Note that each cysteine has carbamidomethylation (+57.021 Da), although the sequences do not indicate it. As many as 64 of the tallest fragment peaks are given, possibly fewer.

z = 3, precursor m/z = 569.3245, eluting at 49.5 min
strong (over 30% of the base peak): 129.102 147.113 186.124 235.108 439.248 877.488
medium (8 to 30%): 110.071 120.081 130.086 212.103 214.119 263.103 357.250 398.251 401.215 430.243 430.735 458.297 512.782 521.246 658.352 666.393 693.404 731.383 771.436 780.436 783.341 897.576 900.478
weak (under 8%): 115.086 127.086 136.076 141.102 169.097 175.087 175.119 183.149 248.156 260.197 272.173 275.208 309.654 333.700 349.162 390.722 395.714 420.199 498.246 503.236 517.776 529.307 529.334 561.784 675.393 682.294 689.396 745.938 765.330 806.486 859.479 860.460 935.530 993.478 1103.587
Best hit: RQLPPTIELEKPER (confidence 0.90)
Modifications: none
Theoretical neutral mass: 1704.9523 Da
Explained intensity: 12%
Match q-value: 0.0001
Protein: NH(3)-dependent NAD(+) synthetase (nadE, A0A857DGP3)
Position in protein: 242-255
Ions assigned: [(175.119, "y1 +R"), (401.215, "y3 +PE"), (529.307, "y4 +K"), (658.352, "y5 +E"), (771.436, "y6 +L"), (900.478, "y7 +E"), (398.251, "b3 +RQL"), (248.156, "b4++ +P"), (693.404, "b6 +PT"), (806.486, "b7 +I"), (935.530, "b8 +E"), (675.393, "b6-H2O")]

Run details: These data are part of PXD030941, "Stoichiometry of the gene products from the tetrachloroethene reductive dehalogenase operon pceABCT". Sampled organism(s): Dehalobacter restrictus. Enzyme used for proteolysis: trypsin. Peptides were fragmented with HCD and the spectra were recorded on Orbitrap Exploris 480.